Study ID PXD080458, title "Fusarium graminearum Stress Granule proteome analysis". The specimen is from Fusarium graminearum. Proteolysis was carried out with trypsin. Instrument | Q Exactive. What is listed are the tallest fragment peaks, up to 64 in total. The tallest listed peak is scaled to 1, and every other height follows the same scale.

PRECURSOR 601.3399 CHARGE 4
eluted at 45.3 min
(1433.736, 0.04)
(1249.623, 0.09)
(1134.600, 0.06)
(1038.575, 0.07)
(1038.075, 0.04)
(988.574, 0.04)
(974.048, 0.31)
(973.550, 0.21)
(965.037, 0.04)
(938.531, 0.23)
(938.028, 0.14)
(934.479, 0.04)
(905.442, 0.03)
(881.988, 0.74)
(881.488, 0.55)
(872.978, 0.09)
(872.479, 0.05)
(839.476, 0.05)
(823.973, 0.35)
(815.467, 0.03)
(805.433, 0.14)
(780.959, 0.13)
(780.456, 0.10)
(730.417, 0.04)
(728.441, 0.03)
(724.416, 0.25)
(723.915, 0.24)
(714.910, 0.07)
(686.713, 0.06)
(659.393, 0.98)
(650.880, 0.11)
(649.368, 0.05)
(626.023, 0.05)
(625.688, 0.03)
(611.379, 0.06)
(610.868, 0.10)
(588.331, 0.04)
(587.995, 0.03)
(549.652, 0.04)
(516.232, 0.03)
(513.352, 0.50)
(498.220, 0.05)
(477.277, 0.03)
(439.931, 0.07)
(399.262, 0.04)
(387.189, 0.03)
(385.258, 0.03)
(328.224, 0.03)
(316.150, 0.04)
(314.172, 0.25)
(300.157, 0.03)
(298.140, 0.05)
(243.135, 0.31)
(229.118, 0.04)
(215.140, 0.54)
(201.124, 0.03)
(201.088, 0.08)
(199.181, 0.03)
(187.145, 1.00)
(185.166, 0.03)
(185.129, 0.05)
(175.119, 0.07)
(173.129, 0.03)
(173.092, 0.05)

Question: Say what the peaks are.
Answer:
* 175.119 = y1
* 385.258 = y3
* 513.352 = y4
* 839.476 = y7
* 610.868 = y10(2+)
* 659.393 = y11(2+)
* 439.931 = y11(3+)
* 723.915 = y12(2+)
* 780.456 = y13(2+)
* 823.973 = y14(2+)
* 549.652 = y14(3+)
* 881.488 = y15(2+)
* 587.995 = y15(3+)
* 938.028 = y16(2+)
* 625.688 = y16(3+)
* 973.550 = y17(2+)
* 649.368 = y17(3+)
* 1038.075 = y18(2+)
* 215.140 = b2
* 328.224 = b3
* 724.416 = y6-H2O
* 650.880 = y11-NH3(2+)
* 714.910 = y12-H2O(2+)
* 815.467 = y14-NH3(2+)
* 872.479 = y15-H2O(2+)
* 872.978 = y15-NH3(2+)
* 965.037 = y17-NH3(2+)
* 938.531 = b9-H2O
* 187.145 = a2
* 173.092 = int(EA-CO)
* 173.129 = int(SI-CO)
* 185.129 = int(AI)
* 201.088 = int(EA)
* 201.124 = int(SI)
* 229.118 = int(ID)
* 243.135 = int(LE)
* 298.140 = int(IDS-H2O)
* 300.157 = int(AID)
* 314.172 = int(LEA)
* 316.150 = int(IDS)
* 387.189 = int(AIDS)
* 588.331 = y15(3+) M+1
* 626.023 = y16(3+) M+1
* 780.959 = y13(2+) M+1
* 881.988 = y15(2+) M+1
* 974.048 = y17(2+) M+1
* 1038.575 = y18(2+) M+1

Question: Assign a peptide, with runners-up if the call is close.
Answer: TLLEAIDSIEPPKRPNDKPLR (firm)

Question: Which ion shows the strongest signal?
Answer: At m/z 187.145: a2, corresponding to the first 2 residues (TL), charge 1+, minus CO.